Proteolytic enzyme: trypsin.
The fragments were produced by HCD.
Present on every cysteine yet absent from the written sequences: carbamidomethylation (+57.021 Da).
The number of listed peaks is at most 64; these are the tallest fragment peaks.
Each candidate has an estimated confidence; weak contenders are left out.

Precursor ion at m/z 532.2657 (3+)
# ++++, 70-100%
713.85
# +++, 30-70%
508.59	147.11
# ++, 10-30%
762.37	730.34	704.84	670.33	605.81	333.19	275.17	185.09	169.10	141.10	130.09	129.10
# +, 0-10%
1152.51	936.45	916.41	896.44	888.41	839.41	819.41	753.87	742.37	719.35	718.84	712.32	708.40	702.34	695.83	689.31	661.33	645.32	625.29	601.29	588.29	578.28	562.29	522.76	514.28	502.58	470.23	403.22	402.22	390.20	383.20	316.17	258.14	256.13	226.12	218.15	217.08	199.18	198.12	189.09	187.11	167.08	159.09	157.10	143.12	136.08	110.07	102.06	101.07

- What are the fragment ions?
    102.06 immonium E
  129.10 y1-H2O
  130.09 y1-NH3
  141.10 a2
  147.11 y1
  157.10 int. PS-CO
  167.08 int. PS-H2O
  169.10 b2
  185.09 int. PS
  189.09 int. SE-CO
  217.08 int. SE
  218.15 y2
  256.13 b3
  258.14 y3-NH3
  275.17 y3
  390.20 y4
  508.59 y16^3
  562.29 y12^2
  605.81 y13^2
  645.32 y7
  661.33 y14-H2O^2
  670.33 y14^2
  704.84 y15-H2O^2
  713.85 y15^2
  742.37 y8
  753.87 y16-NH3^2
  762.37 y16^2
  896.44 y10

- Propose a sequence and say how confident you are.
  * APSESARGPPGPTDGAK | confident, 99%